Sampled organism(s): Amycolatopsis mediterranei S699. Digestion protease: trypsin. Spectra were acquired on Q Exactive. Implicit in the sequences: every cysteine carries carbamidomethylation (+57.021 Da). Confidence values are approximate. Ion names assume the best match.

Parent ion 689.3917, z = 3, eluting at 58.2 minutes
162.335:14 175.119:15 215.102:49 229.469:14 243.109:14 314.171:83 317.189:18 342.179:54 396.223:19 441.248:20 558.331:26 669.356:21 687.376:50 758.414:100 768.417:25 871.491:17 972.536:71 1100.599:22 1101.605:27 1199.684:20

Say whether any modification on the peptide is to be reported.
Negative.

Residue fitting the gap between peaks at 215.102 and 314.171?
A gap of 99.069 fits valine (V), residue mass 99.068.

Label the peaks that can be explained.
758.414 → y7
314.171 → b3
972.536 → y9
687.376 → y6
215.102 → b2
1101.605 → y10 isotope
558.331 → y5
768.417 → b9
1100.599 → y10
669.356 → b8
1199.684 → y11
317.189 → y3
871.491 → y8
175.119 → y1
243.109 → GGGA internal

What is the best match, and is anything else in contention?
VDVIGGGAVVVQTLAEQLAAR
Certainty: near certain

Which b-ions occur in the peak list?
b2, b3, b8 and b9.

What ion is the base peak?
That peak, m/z 758.414, is y7: the last 7 residues (AEQLAAR), charge 1+.